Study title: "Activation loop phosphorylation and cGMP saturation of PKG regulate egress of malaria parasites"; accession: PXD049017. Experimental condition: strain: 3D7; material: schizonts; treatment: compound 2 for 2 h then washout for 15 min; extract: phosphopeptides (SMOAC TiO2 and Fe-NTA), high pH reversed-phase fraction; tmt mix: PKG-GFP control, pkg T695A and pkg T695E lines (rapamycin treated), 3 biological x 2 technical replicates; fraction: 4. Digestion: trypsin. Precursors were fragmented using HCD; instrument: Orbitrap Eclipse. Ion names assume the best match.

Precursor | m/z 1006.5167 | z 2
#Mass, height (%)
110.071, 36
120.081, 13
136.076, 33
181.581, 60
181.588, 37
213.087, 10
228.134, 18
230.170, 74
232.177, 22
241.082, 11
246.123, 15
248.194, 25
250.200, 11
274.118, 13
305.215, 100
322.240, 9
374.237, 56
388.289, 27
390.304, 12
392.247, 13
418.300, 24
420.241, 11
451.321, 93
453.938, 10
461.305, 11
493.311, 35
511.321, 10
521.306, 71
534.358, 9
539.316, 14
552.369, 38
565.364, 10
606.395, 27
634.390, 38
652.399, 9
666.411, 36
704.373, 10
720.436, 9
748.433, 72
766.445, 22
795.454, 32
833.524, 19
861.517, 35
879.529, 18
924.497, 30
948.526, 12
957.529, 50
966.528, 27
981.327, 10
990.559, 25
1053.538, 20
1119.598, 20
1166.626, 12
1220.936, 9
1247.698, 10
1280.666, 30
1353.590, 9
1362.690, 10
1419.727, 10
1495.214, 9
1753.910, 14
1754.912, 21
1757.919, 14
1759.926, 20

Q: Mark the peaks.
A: 120.081 is imm(F), 305.215 is tag ion, 451.321 is y1, 521.306 is b2-98, 534.358 is y2-18, 552.369 is y2, 634.390 is b3-98, 666.411 is y3, 704.373 is a3, 748.433 is b4-98, 795.454 is y4, 861.517 is b5-98, 924.497 is y5, 957.529 is prec-98^2+, 990.559 is b6-98, 1053.538 is y6, 1119.598 is b7-98, 1166.626 is y7, 1280.666 is y8, 1362.690 is b9-98

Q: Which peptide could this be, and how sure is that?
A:
#1 [TMTpro]-S[Phospho]FINIEEENTK[TMTpro], high

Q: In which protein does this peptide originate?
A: Zinc finger protein, putative (PF3D7_0519600, Q8I3R4), residues 33 to 43.

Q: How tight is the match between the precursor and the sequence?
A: The theoretical m/z is 1006.5153, which gives an error of +1.4 ppm.